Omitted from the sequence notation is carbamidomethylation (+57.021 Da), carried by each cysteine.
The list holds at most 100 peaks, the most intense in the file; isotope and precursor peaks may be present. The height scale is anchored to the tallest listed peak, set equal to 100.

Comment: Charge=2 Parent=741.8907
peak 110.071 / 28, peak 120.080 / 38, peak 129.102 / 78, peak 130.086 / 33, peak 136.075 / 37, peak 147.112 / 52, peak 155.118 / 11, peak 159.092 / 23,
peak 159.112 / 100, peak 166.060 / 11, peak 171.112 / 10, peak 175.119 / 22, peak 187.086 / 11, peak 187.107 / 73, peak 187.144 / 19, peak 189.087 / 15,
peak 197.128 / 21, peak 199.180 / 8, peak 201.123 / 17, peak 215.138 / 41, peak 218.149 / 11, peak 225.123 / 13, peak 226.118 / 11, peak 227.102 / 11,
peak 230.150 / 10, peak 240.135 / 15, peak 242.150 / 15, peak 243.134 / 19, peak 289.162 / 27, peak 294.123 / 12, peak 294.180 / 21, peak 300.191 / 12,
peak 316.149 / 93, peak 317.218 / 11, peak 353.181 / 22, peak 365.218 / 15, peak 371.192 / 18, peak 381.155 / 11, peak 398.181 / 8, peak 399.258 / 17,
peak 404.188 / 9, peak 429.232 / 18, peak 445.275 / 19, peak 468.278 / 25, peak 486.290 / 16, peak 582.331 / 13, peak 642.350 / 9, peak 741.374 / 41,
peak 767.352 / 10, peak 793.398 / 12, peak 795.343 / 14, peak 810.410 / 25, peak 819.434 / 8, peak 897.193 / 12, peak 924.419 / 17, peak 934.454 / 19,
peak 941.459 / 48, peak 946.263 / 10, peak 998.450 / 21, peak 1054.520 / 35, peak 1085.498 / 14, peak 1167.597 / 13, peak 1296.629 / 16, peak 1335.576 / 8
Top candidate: SVELLMNNHQGIK (firm, 99%)
Modified residues: none
Formula: C63H107N19O20S
Share of listed intensity explained: 41%
Species: Homo sapiens
Precursor neutral mass: 1481.767 Da
Residues whose order the peaks leave open: S1-V2, M6-N8, G11-I12
Marked peaks: a2 159.11 | b3 316.15 | y1-H2O 129.10 | b2 187.11 | y1 147.11 | y8 941.46 | y1-NH3 130.09 | Imm-H 110.07 | y4 445.28 | b4 429.23 | y5 582.33 | y3-NH3 300.19 | y7-NH3 793.40 | y3 317.22

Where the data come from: Source species: Homo sapiens. Conditions of this sample: clinical group: histologically normal; time: adult; material: ovary; extract: basic reversed-phase peptide fractionation; method: basic reversed-phase fractionation, LTQ Orbitrap Elite; fraction: 14. Fragmentation type: HCD.